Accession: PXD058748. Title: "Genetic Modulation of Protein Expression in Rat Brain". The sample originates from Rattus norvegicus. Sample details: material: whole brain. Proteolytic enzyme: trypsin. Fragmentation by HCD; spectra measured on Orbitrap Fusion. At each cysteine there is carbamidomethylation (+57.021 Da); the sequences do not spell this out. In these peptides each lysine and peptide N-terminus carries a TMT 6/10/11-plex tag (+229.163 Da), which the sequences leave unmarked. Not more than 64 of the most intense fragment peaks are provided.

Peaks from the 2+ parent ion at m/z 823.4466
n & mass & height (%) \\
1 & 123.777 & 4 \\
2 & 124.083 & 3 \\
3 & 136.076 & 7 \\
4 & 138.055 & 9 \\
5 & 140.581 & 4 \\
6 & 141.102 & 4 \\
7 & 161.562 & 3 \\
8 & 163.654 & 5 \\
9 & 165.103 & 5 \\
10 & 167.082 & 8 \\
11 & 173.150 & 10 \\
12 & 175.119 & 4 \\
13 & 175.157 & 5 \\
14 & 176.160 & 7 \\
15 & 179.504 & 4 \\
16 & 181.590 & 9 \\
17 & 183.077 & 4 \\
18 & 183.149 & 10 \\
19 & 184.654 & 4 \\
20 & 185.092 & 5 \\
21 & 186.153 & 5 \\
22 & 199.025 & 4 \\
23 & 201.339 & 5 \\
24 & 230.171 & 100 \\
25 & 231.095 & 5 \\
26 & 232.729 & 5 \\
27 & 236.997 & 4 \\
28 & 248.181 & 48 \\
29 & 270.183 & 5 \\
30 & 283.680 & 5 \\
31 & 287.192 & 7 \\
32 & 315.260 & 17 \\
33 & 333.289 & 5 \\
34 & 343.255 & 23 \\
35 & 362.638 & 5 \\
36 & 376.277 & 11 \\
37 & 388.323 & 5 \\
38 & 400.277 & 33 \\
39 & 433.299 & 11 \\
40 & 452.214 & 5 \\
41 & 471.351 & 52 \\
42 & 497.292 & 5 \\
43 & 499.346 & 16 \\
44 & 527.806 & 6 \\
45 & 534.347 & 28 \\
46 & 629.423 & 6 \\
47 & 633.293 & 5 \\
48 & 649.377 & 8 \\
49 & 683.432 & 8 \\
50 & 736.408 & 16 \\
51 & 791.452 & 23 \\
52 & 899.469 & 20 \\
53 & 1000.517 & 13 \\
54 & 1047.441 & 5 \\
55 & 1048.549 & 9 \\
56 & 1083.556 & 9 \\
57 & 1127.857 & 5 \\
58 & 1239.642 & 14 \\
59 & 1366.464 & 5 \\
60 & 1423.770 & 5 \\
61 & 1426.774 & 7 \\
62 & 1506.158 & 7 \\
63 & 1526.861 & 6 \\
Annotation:
y1 +K 376.277
y2 +G 433.299
y3 +T 534.347
y4 +D 649.377
y5 +S 736.408
y6 +Y 899.469
y7 +T 1000.517
b1 +L 343.255
b2 +G 400.277
b3 +V 499.346
y8-CH4SO 1083.556
y10-CH4SO 1239.642
b5-CH4SO 683.432
b8-CH4SO 1048.549
a1 315.260
a3 471.351
prec-CH4SO++ 791.452
immonium Y 136.076
whole tag 230.171
Ranked matches: {"LGVM[Oxidation]TYSDTGK": "99%"}
Mods: oxidation on M4
Elemental formula: C66[13C]8H122N14[15N]2O23S
Calculated monoisotopic mass: 1644.8799 Da
Precursor error: -0.7 ppm
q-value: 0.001
Species: Rattus norvegicus
Observed mass: 1644.879 Da
Order not shown by the fragments: none